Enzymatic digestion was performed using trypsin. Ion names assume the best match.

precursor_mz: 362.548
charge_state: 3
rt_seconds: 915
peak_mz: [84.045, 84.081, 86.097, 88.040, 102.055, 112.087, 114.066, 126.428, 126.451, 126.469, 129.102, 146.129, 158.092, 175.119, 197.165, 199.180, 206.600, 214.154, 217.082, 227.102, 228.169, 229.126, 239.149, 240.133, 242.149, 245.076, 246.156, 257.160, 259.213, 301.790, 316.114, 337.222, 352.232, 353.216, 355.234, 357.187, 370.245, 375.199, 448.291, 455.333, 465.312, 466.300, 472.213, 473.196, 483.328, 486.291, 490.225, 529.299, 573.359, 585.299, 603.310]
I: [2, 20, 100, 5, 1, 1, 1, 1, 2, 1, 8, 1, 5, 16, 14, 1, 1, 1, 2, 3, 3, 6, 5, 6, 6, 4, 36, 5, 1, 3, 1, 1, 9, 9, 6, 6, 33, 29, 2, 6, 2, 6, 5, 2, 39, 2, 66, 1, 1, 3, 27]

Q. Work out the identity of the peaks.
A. 84.045 is immonium E-H2O, 84.081 is immonium K-NH3, 86.097 is immonium L/I, 88.040 is immonium D, 102.055 is immonium E, 112.087 is immonium R-NH3, 158.092 is y1-NH3, 175.119 is y1, 214.154 is int QI-CO, 217.082 is int DE-CO, 229.126 is y2-NH3, 239.149 is b2-H2O, 240.133 is b2-NH3, 242.149 is int QI, 245.076 is int DE, 246.156 is y2, 257.160 is b2, 316.114 is int DEA, 352.232 is b3-H2O, 353.216 is b3-NH3, 355.234 is int QII, 357.187 is y3-H2O, 370.245 is b3, 375.199 is y3, 455.333 is a4, 466.300 is b4-NH3, 472.213 is y4-H2O, 473.196 is y4-NH3, 483.328 is b4, 490.225 is y4, 585.299 is y5-H2O, 603.310 is y5

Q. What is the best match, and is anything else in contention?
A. KQIILDEAR
Match probability: 99%
Also possible: n/a

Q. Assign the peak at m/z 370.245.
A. The ion b3 gives the peak at m/z 370.245; it corresponds to the first 3 residues (KQI), charge 1+.

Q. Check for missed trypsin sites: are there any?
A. 1 left uncut: after K1.

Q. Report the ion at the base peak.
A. The ion at m/z 86.097 is immonium L/I, corresponding to the immonium ion of leucine or isoleucine.

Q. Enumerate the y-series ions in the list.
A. y1, y2, y3, y4 and y5.